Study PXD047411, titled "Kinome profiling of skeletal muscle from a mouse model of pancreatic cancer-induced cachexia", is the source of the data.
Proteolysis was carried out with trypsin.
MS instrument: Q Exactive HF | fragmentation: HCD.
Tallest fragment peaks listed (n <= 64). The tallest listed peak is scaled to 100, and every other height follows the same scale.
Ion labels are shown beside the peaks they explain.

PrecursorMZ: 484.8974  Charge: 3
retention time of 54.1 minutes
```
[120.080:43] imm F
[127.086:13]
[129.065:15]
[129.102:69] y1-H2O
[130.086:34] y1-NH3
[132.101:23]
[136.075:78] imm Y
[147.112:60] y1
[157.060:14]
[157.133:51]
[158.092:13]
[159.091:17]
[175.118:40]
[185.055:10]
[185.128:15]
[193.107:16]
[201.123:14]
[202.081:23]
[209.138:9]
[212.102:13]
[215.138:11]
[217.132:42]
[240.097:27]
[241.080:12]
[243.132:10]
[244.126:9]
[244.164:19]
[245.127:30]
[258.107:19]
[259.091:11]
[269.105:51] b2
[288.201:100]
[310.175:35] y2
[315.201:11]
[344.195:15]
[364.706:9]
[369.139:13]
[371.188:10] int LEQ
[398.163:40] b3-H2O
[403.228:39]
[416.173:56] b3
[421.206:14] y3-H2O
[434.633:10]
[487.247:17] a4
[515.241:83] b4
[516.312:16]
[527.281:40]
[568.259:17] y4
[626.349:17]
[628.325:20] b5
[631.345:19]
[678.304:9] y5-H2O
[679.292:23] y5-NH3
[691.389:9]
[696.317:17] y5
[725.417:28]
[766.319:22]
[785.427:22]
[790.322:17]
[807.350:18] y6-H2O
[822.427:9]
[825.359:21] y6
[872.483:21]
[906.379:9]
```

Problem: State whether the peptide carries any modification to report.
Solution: Modifications to report: none.

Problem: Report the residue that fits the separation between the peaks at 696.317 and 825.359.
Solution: The step is 129.042; glutamate (E) has residue mass 129.043 and matches it.

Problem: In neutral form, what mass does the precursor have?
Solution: 1451.670 Da, found by subtracting 1.00728 from the m/z and multiplying the difference by 3.

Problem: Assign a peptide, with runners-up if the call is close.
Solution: HMFVLEQEEYK 99%